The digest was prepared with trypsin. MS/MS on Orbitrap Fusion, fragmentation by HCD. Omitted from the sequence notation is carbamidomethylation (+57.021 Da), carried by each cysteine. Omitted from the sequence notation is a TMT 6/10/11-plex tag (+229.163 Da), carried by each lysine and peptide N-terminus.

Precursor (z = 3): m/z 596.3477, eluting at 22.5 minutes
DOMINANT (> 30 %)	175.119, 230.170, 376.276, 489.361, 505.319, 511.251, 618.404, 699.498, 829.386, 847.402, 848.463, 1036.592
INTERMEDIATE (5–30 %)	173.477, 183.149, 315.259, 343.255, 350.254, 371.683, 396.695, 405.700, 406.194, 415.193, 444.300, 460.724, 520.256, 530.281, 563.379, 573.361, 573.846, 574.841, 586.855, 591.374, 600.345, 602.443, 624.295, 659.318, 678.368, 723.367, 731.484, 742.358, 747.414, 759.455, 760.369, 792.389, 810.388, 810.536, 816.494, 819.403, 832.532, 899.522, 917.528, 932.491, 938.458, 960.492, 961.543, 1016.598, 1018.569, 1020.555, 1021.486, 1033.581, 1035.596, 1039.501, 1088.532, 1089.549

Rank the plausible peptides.
GENETSIQPILK
Probability: 0.99
Alternatives: none in contention

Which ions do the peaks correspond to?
[(230.170, "tag ion"), (350.254, "y4++"), (376.276, "y1"), (489.361, "y2"), (530.281, "b3"), (602.443, "y3"), (659.318, "b4"), (699.498, "y4"), (742.358, "b5-H2O"), (760.369, "b5"), (810.536, "y5-NH3"), (819.403, "a6"), (829.386, "b6-H2O"), (847.402, "b6"), (932.491, "a7"), (960.492, "b7"), (1088.532, "b8")]

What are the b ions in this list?
b3, b4, b5, b6, b7 and b8.

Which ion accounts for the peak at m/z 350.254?
mz=350.254; ion=y4++; description=the last 4 residues (PILK), charge 2+

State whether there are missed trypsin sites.
Zero.

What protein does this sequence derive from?
Uncharacterized protein (CHLRE_05g243550v5, A8I594), residues 13 to 24 (not unique: other genes encoding it, 1).